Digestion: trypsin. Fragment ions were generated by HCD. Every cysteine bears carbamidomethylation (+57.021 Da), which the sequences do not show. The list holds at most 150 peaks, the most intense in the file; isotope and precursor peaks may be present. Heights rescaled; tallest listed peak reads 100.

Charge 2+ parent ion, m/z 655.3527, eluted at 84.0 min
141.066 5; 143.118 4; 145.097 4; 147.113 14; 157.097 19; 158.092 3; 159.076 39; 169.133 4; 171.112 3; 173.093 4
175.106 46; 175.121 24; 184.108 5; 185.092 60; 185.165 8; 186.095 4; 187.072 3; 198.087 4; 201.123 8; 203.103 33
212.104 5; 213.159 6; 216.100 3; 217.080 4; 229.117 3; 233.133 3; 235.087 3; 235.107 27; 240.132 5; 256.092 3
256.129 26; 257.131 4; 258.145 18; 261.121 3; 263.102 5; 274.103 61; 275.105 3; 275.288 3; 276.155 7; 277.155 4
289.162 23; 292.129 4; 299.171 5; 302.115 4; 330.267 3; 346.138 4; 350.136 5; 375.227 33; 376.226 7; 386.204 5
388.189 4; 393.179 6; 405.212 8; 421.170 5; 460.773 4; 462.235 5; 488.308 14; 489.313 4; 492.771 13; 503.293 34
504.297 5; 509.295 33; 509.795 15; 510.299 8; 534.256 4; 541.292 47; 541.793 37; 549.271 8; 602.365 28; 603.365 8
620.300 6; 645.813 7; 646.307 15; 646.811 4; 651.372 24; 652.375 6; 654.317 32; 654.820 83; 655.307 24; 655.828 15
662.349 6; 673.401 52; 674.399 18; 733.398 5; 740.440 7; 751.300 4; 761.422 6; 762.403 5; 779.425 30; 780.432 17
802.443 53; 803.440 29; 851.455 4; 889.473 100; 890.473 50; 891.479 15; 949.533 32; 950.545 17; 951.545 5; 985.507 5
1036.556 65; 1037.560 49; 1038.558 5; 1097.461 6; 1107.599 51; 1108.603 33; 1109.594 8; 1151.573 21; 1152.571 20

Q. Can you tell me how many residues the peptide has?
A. Number of residues: 12.

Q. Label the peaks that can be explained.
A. 147.113 (y1) | 175.106 (a2) | 185.092 (b2-H2O) | 186.095 (b2-H2O isotope) | 198.087 (internal-ASG-H2O) | 203.103 (b2) | 216.100 (internal-ASG) | 256.129 (b3-H2O) | 257.131 (b3-H2O isotope) | 258.145 (y2-H2O) | 276.155 (y2) | 299.171 (internal-GLQ) | 375.227 (y3) | 376.226 (internal-YIV) | 386.204 (internal-SGLQ) | 405.212 (internal-LQY) | 462.235 (internal-GLQY) | 488.308 (y4) | 489.313 (y4 isotope) | 651.372 (y5) | 652.375 (y5 isotope) | 761.422 (y6-H2O) | 762.403 (y6-NH3) | 779.425 (y6) | 780.432 (y6 isotope) | 949.533 (y8) | 1036.556 (y9) | 1037.560 (y9 isotope) | 1038.558 (y9 2nd isotope) | 1107.599 (y10) | 1108.603 (y10 isotope)

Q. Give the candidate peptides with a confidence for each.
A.
1) TTASGLQYIVEK (near certain, 99%)
Likely interfering peptide: SADFSEAVQTVR (2+, m/z 655.32): 159.076 (b2) | 274.103 (b3) | 421.170 (b4) | 503.293 (y4) | 602.365 (y5) | 673.401 (y6) | 802.443 (y7) | 889.473 (y8) | 1151.573 (y10)